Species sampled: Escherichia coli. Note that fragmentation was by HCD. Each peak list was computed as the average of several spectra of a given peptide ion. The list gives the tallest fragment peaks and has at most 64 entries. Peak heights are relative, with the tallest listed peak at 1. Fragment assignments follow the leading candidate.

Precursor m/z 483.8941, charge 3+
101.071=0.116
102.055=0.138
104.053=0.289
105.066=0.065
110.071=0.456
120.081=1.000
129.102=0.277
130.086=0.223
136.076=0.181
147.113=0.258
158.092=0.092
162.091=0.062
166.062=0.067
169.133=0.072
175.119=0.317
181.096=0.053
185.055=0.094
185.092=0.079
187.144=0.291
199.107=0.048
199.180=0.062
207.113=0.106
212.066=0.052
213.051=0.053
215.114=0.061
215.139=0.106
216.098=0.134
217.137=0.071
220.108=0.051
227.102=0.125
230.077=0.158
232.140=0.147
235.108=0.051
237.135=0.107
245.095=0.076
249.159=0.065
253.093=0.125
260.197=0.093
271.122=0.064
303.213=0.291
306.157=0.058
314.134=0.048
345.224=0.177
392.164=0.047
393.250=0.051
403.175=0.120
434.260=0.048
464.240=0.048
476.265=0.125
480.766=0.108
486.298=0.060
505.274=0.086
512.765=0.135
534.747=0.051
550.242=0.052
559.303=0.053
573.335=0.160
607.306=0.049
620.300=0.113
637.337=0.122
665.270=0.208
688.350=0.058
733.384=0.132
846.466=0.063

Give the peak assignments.
102.055 (immonium E), 104.053 (immonium M), 120.081 (immonium F), 129.102 (y1-18), 130.086 (y1-17), 147.113 (y1), 260.197 (y2), 271.122 (b2-17), 314.134 (int SPE), 403.175 (b3), 550.242 (b4), 665.270 (b5), 688.350 (y6)

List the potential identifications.
MRDFDPDSPEIK
Posterior probability: 99%

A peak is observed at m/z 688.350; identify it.
m/z 688.350 is due to y6, that is, the last 6 residues (DSPEIK), charge 1+.